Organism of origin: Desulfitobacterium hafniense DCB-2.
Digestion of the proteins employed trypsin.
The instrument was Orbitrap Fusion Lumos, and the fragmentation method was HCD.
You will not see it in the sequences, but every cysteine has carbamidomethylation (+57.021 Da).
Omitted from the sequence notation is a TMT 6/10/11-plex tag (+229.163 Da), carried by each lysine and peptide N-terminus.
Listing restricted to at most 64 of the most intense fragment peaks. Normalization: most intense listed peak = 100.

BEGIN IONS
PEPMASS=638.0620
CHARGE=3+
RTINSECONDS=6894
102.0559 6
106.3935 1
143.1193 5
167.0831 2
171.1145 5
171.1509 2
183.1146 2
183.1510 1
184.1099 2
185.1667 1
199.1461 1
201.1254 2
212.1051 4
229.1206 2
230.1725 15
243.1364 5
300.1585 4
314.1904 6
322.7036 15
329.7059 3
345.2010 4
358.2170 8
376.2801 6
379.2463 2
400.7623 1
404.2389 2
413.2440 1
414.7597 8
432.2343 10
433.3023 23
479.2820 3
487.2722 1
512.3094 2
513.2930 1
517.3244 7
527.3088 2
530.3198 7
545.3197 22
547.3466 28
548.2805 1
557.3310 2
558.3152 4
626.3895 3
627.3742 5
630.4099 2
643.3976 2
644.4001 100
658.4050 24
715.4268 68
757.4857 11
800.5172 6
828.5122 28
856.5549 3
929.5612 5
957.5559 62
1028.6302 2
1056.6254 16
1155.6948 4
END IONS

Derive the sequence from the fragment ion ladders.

Neutral precursor mass: 1911.164 Da, from m/z 638.0620 at charge 3+.

y-ion ladder, read starting at the C-terminus, from H2O plus a proton (19.018):
y1 376.2801: +357.2623 = K(+229.16)
y2 433.3023: +57.0222 = G
y3 547.3466: +114.0443 = N
y4 644.4001: +97.0535 = P
y5 757.4857: +113.0856 = L/I
y6 856.5549: +99.0692 = V
MH+ minus the last y ion: 1055.62 = a stretch that the mass alone does not identify

Beginning at a proton (1.007), read the b ions from the N-terminus:
b1 345.2010: +344.1937 = D with the terminal +229.16
b2 432.2343: +87.0333 = S
b3 545.3197: +113.0854 = L/I
b4 658.4050: +113.0853 = L/I
b5 715.4268: +57.0218 = G
b6 828.5122: +113.0854 = L/I
b7 957.5559: +129.0437 = E
b8 1056.6254: +99.0695 = V
b9 1155.6948: +99.0694 = V

DSILGLEVVLPNGK matches; calculated mass 1911.145 Da. These steps cannot tell L from I.

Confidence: 99%
Marked peaks:
imm(E) 102.06
int. LG-CO 143.12
int. LG 171.11
int. VV-CO 171.15
int. SI-H2O 183.11
int. PN-CO 184.11
int. VV 199.15
int. SI 201.13
int. PN 212.11
int. EV 229.12
intact tag 230.17
int. LE 243.14
int. GLE 300.16
y4-NH3^2+ 314.19
y4^2+ 322.70
b1 345.20
y1 376.28
y5^2+ 379.25
a2 404.24
int. LGLE 413.24
b2 432.23
y2 433.30
a3 517.32
b3-H2O 527.31
y3-NH3 530.32
b3 545.32
y3 547.35
y4-H2O 626.39
y4-NH3 627.37
a4 630.41
y4 644.40
b4 658.41
b5 715.43
y5 757.49
a6 800.52
b6 828.51
y6 856.55
a7 929.56
b7 957.56
a8 1028.63
b8 1056.63
b9 1155.69